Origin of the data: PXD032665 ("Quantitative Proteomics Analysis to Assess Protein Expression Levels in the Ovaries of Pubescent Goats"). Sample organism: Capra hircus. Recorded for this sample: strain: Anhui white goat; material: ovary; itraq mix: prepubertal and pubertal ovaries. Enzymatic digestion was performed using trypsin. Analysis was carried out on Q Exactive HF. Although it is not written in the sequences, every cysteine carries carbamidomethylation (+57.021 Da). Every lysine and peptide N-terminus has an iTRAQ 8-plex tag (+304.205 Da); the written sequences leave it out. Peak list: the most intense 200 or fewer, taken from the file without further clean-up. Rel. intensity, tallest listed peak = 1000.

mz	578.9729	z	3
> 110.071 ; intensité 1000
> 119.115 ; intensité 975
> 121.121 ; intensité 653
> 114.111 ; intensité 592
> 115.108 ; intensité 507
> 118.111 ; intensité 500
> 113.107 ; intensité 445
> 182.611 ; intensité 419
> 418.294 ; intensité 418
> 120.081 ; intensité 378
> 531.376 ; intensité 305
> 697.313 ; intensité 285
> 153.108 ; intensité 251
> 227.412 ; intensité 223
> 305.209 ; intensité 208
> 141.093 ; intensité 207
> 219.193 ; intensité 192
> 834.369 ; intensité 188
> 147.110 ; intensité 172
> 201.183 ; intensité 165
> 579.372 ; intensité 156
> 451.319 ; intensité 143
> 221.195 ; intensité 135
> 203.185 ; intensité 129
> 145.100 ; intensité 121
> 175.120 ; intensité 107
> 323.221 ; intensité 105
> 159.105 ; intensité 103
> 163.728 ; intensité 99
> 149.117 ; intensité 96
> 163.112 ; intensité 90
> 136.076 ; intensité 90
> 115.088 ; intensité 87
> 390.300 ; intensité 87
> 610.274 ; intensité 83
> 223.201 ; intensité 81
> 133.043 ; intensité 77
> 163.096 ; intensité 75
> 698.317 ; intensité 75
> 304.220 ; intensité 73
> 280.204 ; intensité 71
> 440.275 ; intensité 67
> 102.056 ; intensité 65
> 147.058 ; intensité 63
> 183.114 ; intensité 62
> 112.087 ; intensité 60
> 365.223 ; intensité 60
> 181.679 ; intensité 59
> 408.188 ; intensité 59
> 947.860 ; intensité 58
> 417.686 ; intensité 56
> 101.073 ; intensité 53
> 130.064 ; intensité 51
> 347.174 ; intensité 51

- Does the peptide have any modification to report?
  No modification to report.

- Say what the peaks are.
  Imm-H (110.071), Imm-R-17 (112.087), tag reporter (113.107), tag reporter (114.111), tag reporter (115.108), tag reporter (118.111), tag reporter (119.115), tag reporter (121.121), Imm-C(cam) (133.043), y1 (175.120), cleaved tag (305.209), a1 (390.300), y6^2 (417.686), b1 (418.294), b2 (531.376), y4 (610.274), y5 (697.313), y5 M+1 (698.317), y6 (834.369)

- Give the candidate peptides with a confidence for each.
  1. LLPCLHSFCQR [almost certain, 99%]

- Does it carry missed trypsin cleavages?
  None present.

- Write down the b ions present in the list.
  b1 and b2.